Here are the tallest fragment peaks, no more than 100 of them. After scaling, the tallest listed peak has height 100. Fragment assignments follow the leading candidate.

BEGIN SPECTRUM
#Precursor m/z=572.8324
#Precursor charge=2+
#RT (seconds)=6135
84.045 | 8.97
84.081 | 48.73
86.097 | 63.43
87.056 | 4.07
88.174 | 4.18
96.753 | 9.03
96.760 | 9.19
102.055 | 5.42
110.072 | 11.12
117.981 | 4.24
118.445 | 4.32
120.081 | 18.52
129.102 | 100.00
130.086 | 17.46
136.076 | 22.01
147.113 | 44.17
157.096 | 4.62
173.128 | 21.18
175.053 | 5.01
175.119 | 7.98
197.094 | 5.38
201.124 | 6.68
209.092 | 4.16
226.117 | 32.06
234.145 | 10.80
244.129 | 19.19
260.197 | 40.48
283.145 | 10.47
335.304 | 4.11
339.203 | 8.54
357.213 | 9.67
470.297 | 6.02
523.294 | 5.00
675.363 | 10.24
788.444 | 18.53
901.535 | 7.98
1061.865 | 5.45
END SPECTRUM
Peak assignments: 129.102 (y1-H2O), 86.097 (immonium L/I), 84.081 (immonium K-NH3), 147.113 (y1), 226.117 (b2-H2O), 244.129 (b2), 788.444 (y7), 130.086 (y1-NH3), 234.145 (y2), 675.363 (y6), 357.213 (b3), 84.045 (immonium E-H2O), 339.203 (b3-H2O), 901.535 (y8), 470.297 (b4), 102.055 (immonium E), 87.056 (immonium N)
Proposed peptide: DKLIENVVSK (99%)
Elemental formula: C50H89N13O17; Theoretical neutral mass: 1143.6499 Da; Mass error: +0.3 ppm; Explained intensity: 67%; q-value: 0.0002; Residues the ladder does not order: D1-K2, E5-V8

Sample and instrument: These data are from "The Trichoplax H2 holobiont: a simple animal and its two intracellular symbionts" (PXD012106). The sample derives from Trichoplax sp. H2. Sample conditions: material: whole animals. Proteolytic enzyme: trypsin. MS instrument: Q Exactive | fragmentation: HCD.